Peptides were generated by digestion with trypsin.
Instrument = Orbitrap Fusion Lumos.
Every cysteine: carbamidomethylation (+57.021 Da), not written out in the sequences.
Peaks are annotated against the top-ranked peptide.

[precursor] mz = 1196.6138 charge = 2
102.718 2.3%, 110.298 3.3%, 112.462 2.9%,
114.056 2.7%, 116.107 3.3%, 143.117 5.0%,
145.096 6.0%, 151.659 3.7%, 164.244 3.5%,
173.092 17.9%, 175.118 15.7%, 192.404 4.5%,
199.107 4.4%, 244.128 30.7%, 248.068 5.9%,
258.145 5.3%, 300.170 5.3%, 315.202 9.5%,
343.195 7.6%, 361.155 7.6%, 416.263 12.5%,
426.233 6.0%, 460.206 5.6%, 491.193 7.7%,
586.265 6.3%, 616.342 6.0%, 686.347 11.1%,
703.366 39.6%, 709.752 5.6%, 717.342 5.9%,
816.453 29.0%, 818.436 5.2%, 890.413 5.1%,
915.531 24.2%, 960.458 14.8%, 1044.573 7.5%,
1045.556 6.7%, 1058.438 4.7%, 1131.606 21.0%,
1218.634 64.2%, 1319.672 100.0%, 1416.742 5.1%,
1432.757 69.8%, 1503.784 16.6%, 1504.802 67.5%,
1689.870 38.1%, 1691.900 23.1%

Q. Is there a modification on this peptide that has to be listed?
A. No, none.

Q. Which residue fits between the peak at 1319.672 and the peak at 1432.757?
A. The peaks are 113.085 apart, matching leucine or isoleucine (L/I) with residue mass 113.084.

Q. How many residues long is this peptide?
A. Peptide length = 22 residues.

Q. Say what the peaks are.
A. 175.118 is y1, 416.263 is y3, 616.342 is y5, 703.366 is y6, 816.453 is y7, 915.531 is y8, 1044.573 is y9, 1131.606 is y10, 1218.634 is y11, 1319.672 is y12, 1432.757 is y13, 1503.784 is y14, 173.092 is b2, 244.128 is b3, 343.195 is b4, 960.458 is b9, 1689.870 is b16, 686.347 is y6-NH3, 145.096 is a2, 315.202 is a4, 248.068 is int. SC, 258.145 is int. AVS, 300.170 is int. LW, 361.155 is int. SCL

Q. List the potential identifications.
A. TAAVSCLWALTSSEVLSAEQIR
Match confidence: 99%